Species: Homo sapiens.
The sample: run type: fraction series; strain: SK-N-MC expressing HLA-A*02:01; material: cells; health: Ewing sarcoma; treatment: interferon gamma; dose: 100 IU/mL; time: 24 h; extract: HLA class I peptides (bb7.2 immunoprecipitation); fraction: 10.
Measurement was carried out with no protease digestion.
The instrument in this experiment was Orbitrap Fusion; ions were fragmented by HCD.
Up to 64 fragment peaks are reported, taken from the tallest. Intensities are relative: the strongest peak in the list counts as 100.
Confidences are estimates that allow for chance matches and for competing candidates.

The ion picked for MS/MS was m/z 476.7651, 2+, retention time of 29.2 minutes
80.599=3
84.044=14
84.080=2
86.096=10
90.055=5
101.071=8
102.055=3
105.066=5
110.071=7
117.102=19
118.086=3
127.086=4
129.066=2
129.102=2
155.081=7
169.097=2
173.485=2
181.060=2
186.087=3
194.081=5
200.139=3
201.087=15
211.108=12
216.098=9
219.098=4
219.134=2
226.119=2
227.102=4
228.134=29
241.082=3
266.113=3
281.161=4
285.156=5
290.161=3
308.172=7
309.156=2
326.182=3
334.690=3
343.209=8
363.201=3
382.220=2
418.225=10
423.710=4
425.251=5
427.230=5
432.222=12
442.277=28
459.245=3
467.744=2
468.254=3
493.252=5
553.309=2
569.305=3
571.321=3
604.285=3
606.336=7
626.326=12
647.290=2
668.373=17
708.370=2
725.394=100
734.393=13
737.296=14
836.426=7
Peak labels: 118.086 [y1 +V], 442.277 [y4 +PAR], 571.321 [y5 +E], 668.373 [y6 +P], 334.690 [y6++], 725.394 [y7 +G], 363.201 [y7++], 427.230 [y8++ +Q], 228.134 [b2 +VQ], 285.156 [b3 +G], 418.225 [b8++], 425.251 [y4-NH3], 553.309 [y5-H2O], 708.370 [y7-NH3], 836.426 [y8-NH3], 211.108 [b2-NH3], 200.139 [a2], 468.254 [precursor-NH3++], 127.086 [internal GP-CO], 155.081 [internal GP], 169.097 [internal PA], 186.087 [internal QG], 227.102 [internal PE], 84.044 [immonium E-H2O], 101.071 [immonium Q], 102.055 [immonium E]
What it could be:
1) VQGPEPARV (0.99)
Molecular formula: C41H69N13O13
Precursor error: +2.0 ppm
Share of listed intensity explained: 57%
Cleavages seen: 6 of 8
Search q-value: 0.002
Source protein: Putative divalent cation/proton antiporter TMEM165 (TMEM165, Q9HC07)
Location: 60-68
Protein's organism: Homo sapiens